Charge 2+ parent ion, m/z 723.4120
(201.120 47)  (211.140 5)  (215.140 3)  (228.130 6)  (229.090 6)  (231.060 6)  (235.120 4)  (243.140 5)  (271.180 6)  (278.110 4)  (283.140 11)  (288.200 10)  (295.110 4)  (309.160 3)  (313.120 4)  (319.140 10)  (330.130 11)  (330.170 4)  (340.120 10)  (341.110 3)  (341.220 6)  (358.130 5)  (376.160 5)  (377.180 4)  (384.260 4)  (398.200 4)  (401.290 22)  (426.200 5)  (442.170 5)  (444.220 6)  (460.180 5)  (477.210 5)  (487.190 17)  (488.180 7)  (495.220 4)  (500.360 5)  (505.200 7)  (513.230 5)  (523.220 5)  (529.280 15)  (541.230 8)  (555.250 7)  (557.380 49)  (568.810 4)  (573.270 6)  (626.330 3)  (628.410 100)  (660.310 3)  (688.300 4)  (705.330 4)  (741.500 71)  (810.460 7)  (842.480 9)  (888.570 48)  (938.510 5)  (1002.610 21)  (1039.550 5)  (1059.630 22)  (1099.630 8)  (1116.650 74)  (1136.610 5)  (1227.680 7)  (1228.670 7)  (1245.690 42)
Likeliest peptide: SLEGGNFIAGVLIR (firm)
PTMs: none
Molecular formula: C65H108N18O19
Backbone bonds with an ion: 11 of 13
Residues whose order the peaks leave open: S1-L2, I13-R14
Annotation:
(201.120 47) [b_2]  (211.140 5) [n/a]  (215.140 3) [n/a]  (228.130 6) [n/a]  (229.090 6) [n/a]  (231.060 6) [n/a]  (235.120 4) [n/a]  (243.140 5) [n/a]  (271.180 6) [y_2-NH3]  (278.110 4) [n/a]  (283.140 11) [n/a]  (288.200 10) [y_2]  (295.110 4) [n/a]  (309.160 3) [n/a]  (313.120 4) [n/a]  (319.140 10) [internal GNF]  (330.130 11) [n/a]  (330.170 4) [b_3]  (340.120 10) [n/a]  (341.110 3) [n/a]  (341.220 6) [internal IAGV]  (358.130 5) [n/a]  (376.160 5) [internal GGNF]  (377.180 4) [n/a]  (384.260 4) [y_3-NH3]  (398.200 4) [n/a]  (401.290 22) [y_3]  (426.200 5) [b_5-H2O]  (442.170 5) [n/a]  (444.220 6) [n/a]  (460.180 5) [n/a]  (477.210 5) [n/a]  (487.190 17) [n/a]  (488.180 7) [n/a]  (495.220 4) [n/a]  (500.360 5) [y_4]  (505.200 7) [n/a]  (513.230 5) [n/a]  (523.220 5) [n/a]  (529.280 15) [n/a]  (541.230 8) [b_6-NH3]  (555.250 7) [n/a]  (557.380 49) [y_5]  (568.810 4) [n/a]  (573.270 6) [n/a]  (626.330 3) [n/a]  (628.410 100) [y_6]  (660.310 3) [n/a]  (688.300 4) [b_7-NH3]  (705.330 4) [b_7]  (741.500 71) [y_7]  (810.460 7) [n/a]  (842.480 9) [n/a]  (888.570 48) [y_8]  (938.510 5) [n/a]  (1002.610 21) [y_9]  (1039.550 5) [n/a]  (1059.630 22) [y_10]  (1099.630 8) [y_11-NH3]  (1116.650 74) [y_11]  (1136.610 5) [n/a]  (1227.680 7) [y_12-H2O]  (1228.670 7) [y_12-NH3]  (1245.690 42) [y_12]

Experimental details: The sample material stems from Rattus norvegicus. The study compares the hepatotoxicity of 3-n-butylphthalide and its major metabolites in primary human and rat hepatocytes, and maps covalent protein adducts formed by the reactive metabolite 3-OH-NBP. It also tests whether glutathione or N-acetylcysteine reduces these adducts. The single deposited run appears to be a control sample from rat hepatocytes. The proteins were cleaved with trypsin. The mass spectrometer used for acquisition was Q Exactive HF-X.